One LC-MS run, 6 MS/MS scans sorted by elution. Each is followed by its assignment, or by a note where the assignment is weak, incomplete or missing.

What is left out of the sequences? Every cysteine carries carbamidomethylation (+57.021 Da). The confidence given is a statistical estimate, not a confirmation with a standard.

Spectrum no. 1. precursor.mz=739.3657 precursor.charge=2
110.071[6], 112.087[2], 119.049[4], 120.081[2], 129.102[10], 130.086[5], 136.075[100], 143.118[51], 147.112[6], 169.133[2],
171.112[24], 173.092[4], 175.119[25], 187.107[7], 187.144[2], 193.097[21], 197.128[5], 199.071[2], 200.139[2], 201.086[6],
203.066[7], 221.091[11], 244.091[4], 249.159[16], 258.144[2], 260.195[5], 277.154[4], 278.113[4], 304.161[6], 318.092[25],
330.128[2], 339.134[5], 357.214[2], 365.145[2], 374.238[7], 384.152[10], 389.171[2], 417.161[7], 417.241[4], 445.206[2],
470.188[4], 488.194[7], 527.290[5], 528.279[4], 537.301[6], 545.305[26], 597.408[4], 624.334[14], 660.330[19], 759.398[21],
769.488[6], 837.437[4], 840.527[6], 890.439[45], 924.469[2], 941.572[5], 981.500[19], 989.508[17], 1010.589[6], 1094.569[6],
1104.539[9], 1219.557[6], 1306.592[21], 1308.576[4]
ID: GYYLGSNVSYNLK
Est. probability: 0.90
Competing matches: none
Chemical formula: C68H100N16O21
Theoretical neutral mass: 1476.7249 Da
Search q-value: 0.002
Peaks accounted for:
129.10: y1-H2O
130.09: y1-NH3
136.08: Imm-Y
147.11: y1
193.10: a2
221.09: b2
258.14: internal-LGS
260.20: y2
357.21: y3-NH3
365.15: internal-SYN
374.24: y3
384.15: b3
537.30: y4
624.33: y5
837.44: y7
924.47: y8
981.50: y9
1094.57: y10

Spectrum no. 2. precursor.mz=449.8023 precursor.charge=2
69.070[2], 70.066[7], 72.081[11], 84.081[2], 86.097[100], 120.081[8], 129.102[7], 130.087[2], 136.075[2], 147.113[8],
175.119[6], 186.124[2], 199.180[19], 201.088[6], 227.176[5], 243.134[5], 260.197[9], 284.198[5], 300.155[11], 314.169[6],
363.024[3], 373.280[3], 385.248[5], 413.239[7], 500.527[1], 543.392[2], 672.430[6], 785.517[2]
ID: ILEAVILK
Est. probability: 0.90
Competing matches: none
Chemical formula: C43H79N9O11
Theoretical neutral mass: 897.5899 Da
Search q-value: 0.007
Peaks accounted for:
72.08: Imm-V
84.08: Imm-K-NH3
86.10: Imm-L/I
129.10: y1-H2O
130.09: y1-NH3
147.11: y1
199.18: a2
201.09: internal-EA
227.18: b2
243.13: internal-LE
260.20: y2
284.20: internal-AVI
300.16: internal-EAV
314.17: internal-LEA
373.28: y3
413.24: internal-LEAV
543.39: y5
672.43: y6
785.52: y7

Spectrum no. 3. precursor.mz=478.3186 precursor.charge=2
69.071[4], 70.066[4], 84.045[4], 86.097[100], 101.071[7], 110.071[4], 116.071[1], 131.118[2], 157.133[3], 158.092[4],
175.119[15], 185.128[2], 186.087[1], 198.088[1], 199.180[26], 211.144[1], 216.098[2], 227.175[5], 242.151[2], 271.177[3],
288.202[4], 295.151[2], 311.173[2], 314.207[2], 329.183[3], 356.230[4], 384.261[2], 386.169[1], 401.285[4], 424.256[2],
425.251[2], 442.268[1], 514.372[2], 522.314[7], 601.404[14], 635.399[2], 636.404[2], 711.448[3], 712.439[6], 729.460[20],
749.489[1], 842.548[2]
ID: TLNILLLR
Est. probability: 0.75
Competing matches: TLQVIIIR (0.05)
Peaks accounted for (first sequence):
86.10: Imm-L/I
158.09: y1-NH3
175.12: y1
199.18: internal-IL-CO
227.18: internal-IL
271.18: y2-NH3
288.20: y2
311.17: b3-H2O
329.18: b3
384.26: y3-NH3
401.29: y3
424.26: b4-H2O
442.27: b4
514.37: y4

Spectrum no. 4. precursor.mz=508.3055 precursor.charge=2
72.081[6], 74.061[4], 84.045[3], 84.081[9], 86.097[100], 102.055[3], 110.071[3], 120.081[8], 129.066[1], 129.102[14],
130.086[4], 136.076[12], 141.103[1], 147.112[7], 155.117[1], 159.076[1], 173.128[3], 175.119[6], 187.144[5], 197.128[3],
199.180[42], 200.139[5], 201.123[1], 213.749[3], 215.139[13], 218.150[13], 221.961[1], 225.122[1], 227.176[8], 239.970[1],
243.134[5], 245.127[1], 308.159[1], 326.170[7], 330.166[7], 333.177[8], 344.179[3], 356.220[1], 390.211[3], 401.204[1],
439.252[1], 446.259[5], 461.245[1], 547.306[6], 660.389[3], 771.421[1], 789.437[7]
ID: LIEITEIGK
Est. probability: 0.80
Competing matches: none
Peaks accounted for:
74.06: Imm-T
84.05: Imm-E-H2O
84.08: Imm-K-NH3
86.10: Imm-L/I
102.06: Imm-E
129.10: y1-H2O
130.09: y1-NH3
147.11: y1
187.14: internal-IT-CO
197.13: internal-IT-H2O
199.18: a2
215.14: internal-IT
225.12: internal-IE-H2O
227.18: b2
243.13: internal-IE
326.17: internal-EIT-H2O
344.18: internal-EIT
356.22: b3
401.20: internal-TEIG
446.26: y4
547.31: y5
660.39: y6
771.42: y7-H2O
789.44: y7

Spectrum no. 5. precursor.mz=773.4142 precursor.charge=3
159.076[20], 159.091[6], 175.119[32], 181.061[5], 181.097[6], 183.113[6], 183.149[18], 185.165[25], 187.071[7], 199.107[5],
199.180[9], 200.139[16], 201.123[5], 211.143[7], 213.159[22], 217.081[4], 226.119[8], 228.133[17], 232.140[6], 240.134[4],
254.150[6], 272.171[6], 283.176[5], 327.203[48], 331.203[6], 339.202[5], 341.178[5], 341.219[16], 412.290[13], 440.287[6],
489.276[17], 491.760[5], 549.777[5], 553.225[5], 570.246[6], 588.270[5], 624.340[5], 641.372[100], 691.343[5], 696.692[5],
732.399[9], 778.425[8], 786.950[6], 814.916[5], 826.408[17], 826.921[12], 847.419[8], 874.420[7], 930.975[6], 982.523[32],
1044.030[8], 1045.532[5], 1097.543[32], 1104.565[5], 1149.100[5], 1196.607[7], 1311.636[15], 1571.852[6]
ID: no peptide assigned

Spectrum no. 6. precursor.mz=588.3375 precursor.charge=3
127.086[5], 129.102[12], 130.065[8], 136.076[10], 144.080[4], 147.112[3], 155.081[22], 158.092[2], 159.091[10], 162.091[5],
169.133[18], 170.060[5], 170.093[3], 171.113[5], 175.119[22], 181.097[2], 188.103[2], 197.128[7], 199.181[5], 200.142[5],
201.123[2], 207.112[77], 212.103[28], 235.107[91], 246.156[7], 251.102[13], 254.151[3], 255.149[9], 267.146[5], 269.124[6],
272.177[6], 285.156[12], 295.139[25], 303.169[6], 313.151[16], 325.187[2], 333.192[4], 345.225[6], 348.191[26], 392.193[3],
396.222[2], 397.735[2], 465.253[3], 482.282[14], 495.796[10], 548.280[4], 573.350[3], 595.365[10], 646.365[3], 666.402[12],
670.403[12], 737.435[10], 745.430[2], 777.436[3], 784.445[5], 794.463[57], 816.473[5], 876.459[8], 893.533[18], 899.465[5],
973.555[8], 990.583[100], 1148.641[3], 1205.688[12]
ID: unidentified

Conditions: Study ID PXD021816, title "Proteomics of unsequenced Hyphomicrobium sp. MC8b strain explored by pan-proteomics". The specimen is from Hyphomicrobium sp. MC8b. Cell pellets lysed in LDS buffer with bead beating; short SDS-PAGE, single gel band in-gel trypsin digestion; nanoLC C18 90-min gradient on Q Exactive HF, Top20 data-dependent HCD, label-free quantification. Sample conditions: strain: MC8b; material: cells; medium: mineral minimal medium; time: exponential phase; genome: PRJEB40967. Protein cleavage by trypsin. The peptides were measured on Q Exactive HF.